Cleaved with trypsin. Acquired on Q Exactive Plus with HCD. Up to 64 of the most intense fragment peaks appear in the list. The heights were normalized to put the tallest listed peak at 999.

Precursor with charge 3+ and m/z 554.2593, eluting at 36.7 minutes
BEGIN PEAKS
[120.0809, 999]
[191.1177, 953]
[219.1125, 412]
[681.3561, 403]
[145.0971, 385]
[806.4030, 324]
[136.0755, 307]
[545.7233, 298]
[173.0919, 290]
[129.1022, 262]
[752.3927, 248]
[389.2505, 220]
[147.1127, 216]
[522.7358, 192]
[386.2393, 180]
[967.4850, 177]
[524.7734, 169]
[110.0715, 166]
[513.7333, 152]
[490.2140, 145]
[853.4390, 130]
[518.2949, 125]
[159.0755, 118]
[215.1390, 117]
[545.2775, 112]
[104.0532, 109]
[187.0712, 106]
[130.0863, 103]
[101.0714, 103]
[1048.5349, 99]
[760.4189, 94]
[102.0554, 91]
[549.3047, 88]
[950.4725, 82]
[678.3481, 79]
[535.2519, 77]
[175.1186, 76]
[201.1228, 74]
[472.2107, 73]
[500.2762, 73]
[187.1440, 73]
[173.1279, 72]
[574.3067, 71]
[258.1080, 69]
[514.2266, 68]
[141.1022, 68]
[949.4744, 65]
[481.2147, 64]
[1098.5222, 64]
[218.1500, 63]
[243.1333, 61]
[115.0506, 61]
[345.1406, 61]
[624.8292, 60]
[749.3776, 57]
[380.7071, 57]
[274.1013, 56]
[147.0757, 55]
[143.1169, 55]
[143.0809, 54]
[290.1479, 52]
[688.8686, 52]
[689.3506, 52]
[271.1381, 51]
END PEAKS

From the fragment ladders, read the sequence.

The neutral mass is 1659.756 Da for the 3+ precursor at m/z 554.2593.

y series, read from the C-terminus, beginning at water plus a proton (19.018):
y1 147.1127: +128.0949 = K
y(n) 389.2505: +242.1378 = a gap that may be E + L/I, or K + N (this step gives no order)
y(n) 518.2949: +129.0444 = E
y(n) 681.3561: +163.0612 = Y
y(n) 752.3927: +71.0366 = A
y(n) 853.4390: +101.0463 = T
y(n) 967.4850: +114.0460 = N
y(n) 1098.5222: +131.0372 = M
From the last y ion to the intact peptide (MH+): 562.24 = a gap that this step does not resolve

b series, read from the N-terminus, starting from a proton (1.007):
b2 219.1125: +218.1052 = a gap that may be A + F (this step gives no order)
b3 290.1479: +71.0354 = A

Across the two ladders, b 290.1479 to the complement of y 1098.5222: 273.10 = a gap that may be S + W (this step gives no order)

What the steps support is [gap 218.1052]A[gap 273.10]MNTAYE[gap 242.1378]K; they leave the rest open.

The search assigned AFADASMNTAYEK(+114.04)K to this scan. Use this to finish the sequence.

The gap of 218.1052 is AF, calculated 218.106.
The gap of 273.10 is DAS, calculated 273.096.
The gap of 242.1378 is K(+114.04), calculated 242.138.
Total: 1659.756 Da calculated, 1659.756 Da from the precursor.

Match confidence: very high
Peak labels: 102.0554 -> imm(E), 104.0532 -> imm(M), 120.0809 -> imm(F), 129.1022 -> y1-H2O, 130.0863 -> y1-NH3, 136.0755 -> imm(Y), 145.0971 -> internal TA-CO, 147.1127 -> y1, 159.0755 -> internal AS, 173.0919 -> internal TA, 187.0712 -> internal AD, 191.1177 -> a2, 219.1125 -> b2, 258.1080 -> internal ADA, 274.1013 -> internal DAS, 290.1479 -> b3, 345.1406 -> internal ADAS, 389.2505 -> y2, 518.2949 -> y3, 535.2519 -> internal YEK(+114.04), 681.3561 -> y4, 752.3927 -> y5, 853.4390 -> y6, 949.4744 -> y7-H2O, 967.4850 -> y7, 1098.5222 -> y8